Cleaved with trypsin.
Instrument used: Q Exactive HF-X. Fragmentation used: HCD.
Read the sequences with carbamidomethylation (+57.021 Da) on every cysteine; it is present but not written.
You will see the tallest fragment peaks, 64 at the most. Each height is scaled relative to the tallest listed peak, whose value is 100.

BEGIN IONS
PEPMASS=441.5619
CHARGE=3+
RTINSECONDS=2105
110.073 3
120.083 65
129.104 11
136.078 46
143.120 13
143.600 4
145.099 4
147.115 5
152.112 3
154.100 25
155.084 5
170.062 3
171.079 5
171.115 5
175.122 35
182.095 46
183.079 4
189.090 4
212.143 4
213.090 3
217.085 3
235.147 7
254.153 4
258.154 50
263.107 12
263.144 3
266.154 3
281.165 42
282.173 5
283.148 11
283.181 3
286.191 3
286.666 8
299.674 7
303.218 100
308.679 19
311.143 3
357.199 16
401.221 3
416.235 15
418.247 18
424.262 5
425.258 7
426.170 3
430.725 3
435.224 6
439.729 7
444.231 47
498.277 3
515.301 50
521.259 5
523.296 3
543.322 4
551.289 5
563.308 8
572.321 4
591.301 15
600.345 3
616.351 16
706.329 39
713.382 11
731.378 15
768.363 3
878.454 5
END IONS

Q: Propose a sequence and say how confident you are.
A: [Gln->pyro-Glu]-QAVYFDTPDKR, fairly confident

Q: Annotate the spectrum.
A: 175.122 [y1] | 303.218 [y2] | 152.112 [y2(2+)] | 418.247 [y3] | 515.301 [y4] | 258.154 [y4(2+)] | 616.351 [y5] | 308.679 [y5(2+)] | 731.378 [y6] | 878.454 [y7] | 439.729 [y7(2+)] | 521.259 [y8(2+)] | 183.079 [b2] | 286.191 [y2-17] | 143.600 [y2-17(2+)] | 401.221 [y3-17] | 498.277 [y4-17] | 299.674 [y5-18(2+)] | 430.725 [y7-18(2+)] | 155.084 [a2] | 254.153 [a3] | 143.120 [internal-AV-28] | 171.115 [internal-AV] | 189.090 [internal-DT-28] | 213.090 [internal-PD] | 217.085 [internal-DT] | 235.147 [internal-VY-28] | 263.107 [internal-FD] | 263.144 [internal-VY] | 283.148 [internal-YF-28] | 311.143 [internal-YF] | 426.170 [internal-YFD] | 120.083 [Imm-F] | 136.078 [Imm-Y]